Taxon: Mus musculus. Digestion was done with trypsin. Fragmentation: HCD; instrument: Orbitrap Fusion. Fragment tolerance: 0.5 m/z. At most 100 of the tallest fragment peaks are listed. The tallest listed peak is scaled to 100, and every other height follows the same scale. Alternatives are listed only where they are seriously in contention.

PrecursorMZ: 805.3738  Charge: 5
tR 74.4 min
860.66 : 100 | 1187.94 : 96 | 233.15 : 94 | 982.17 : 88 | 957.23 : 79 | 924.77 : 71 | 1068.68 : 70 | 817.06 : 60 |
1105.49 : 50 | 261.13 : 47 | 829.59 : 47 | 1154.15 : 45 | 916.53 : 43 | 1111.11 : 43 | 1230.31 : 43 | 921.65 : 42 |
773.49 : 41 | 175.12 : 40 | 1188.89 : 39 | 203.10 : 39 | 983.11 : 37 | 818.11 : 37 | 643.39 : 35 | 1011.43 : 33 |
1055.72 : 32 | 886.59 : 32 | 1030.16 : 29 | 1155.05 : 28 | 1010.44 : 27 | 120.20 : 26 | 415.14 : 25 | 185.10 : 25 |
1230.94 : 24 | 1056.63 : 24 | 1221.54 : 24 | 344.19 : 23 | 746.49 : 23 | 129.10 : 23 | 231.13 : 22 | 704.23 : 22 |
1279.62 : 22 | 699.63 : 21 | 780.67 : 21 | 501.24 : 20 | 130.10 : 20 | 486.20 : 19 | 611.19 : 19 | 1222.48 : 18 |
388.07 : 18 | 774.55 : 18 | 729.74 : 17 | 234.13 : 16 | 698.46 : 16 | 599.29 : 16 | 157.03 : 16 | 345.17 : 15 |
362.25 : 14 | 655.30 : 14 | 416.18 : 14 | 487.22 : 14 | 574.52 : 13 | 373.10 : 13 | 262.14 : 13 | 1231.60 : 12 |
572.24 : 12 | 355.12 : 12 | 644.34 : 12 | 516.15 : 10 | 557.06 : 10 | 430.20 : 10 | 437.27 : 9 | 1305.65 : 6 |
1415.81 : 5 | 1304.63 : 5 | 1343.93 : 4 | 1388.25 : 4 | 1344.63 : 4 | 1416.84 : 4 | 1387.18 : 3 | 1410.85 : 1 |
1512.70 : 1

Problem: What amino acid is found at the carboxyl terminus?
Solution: Arginine, written R.

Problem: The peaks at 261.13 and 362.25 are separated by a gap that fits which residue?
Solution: The spacing comes out at 101.12. That corresponds to threonine (T), residue mass 101.05.

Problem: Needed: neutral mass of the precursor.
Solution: 4021.833 Da, obtained as 5 × (m/z − 1.00728).

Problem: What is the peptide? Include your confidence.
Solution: LFTTTEQDEQGSKVSDFFDQSSFLHNEMEWQRR 0.99

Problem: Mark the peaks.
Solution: 120.20 is Imm-F; 157.03 is y1-H2O+; 175.12 is y1+; 233.15 is a2+; 261.13 is b2+; 344.19 is b3-H2O+; 362.25 is b3+; 643.39 is y9++; 704.23 is y16+++; 773.49 is y11++; 817.06 is y12++; 860.66 is y13++; 957.23 is b17++; 982.17 is y15++; 1030.16 is y25+++; 1055.72 is y16++; 1111.11 is y27+++; 1154.15 is y28+++; 1230.31 is y19++; 1279.62 is y20++; 1343.93 is y21++; 1387.18 is y22++; 1415.81 is y23++

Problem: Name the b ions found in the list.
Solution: b2, b3 and b17.